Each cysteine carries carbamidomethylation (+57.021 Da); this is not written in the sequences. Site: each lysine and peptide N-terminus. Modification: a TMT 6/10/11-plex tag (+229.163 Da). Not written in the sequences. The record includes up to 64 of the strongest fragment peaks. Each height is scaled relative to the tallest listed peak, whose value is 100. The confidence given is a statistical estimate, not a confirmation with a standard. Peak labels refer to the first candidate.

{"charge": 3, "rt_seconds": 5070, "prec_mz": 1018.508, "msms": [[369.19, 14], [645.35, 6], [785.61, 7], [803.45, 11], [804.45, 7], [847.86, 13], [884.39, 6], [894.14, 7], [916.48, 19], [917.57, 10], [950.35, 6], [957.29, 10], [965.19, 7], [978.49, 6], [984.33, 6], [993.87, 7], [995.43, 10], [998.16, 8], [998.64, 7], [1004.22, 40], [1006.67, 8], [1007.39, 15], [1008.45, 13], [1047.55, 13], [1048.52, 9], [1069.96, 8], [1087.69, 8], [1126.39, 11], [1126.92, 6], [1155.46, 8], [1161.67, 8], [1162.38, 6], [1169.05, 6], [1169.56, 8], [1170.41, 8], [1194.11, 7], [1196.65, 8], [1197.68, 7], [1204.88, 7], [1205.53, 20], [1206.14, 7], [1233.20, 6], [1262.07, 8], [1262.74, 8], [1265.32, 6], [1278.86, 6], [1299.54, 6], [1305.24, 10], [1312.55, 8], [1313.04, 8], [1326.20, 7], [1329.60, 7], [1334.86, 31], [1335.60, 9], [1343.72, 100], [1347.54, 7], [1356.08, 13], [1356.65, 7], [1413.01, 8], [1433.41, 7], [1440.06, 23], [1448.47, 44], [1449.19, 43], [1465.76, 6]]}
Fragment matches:
m/z 369.19: y3 +PPR
m/z 1155.46: y11
m/z 1004.22: y19(2+)
m/z 1069.96: y20(2+) +M
m/z 1126.39: y21(2+) +L
m/z 1161.67: y22(2+) +A
m/z 1205.53: y23(2+) +S
m/z 1312.55: y25(2+) +TL
m/z 1356.08: y26(2+) +S
m/z 645.35: b4
m/z 803.45: b6 +SA
m/z 916.48: b7 +L
m/z 1047.55: b8 +M
m/z 1278.86: b23(2+)
m/z 1440.06: b26(2+) +EPP
m/z 884.39: b15-H2O(2+)
m/z 995.43: y19-NH3(2+) or y19-H2O(2+)
m/z 804.45: b6 isotope
m/z 917.57: b7 isotope
m/z 1048.52: b8 isotope
Ranked matches:
  NSTLSALMPSETSSQISNATNGIEPPR, carrying a sodium ion in place of a proton (+21.982 Da) at an undetermined site, 40%
Precursor neutral mass: 3052.502 Da

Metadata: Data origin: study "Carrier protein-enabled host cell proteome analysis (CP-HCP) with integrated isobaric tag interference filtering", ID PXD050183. The sample was sourced from Escherichia coli. Digested with trypsin. How were the spectra acquired? On Orbitrap Fusion, using CID. Fragment tolerance: 0.5 m/z.